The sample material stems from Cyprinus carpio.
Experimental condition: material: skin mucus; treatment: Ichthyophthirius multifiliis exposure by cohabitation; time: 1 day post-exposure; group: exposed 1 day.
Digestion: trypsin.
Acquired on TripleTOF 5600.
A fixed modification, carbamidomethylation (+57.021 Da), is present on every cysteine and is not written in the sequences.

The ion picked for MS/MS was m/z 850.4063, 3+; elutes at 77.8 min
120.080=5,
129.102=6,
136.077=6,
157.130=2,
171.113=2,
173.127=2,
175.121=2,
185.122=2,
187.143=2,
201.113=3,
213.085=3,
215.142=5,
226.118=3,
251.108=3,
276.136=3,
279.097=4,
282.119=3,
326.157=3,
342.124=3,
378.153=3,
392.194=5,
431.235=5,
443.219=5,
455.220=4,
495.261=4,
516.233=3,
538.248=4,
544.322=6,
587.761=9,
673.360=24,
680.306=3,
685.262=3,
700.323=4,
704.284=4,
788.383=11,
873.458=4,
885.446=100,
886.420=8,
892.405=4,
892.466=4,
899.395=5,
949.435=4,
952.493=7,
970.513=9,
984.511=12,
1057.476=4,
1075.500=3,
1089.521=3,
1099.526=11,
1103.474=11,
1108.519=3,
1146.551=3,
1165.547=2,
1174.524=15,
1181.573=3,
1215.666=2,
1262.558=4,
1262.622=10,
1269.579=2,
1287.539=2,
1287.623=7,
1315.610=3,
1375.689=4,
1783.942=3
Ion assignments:
175.121 y1
431.235 y4
544.322 y5
673.360 y6
788.383 y7
885.446 y8
443.219 y8^2
984.511 y9
1099.526 y10
1262.622 y11
1375.689 y12
685.262 b6
899.395 b8
1103.474 b10
1174.524 b11
587.761 b11^2
1287.623 b12
873.458 y16-H2O^2
1269.579 b12-H2O
129.102 a2
171.113 int. IG
213.085 int. PD
276.136 int. GFA
279.097 int. YD
495.261 int. FAIY
120.080 imm F
136.077 imm Y
Ranking: {"VGEDM[Oxidation]HTIGFAIYDVPDELAGQR": 0.99}
Modifications: oxidation on M5; Molecular formula: C111H169N29O38S; Matched intensity: 69%; Cleavages seen: 13 of 22; Order not fixed by the main ion series: V1-H6, T7-I8, G9-F10, A20-Q22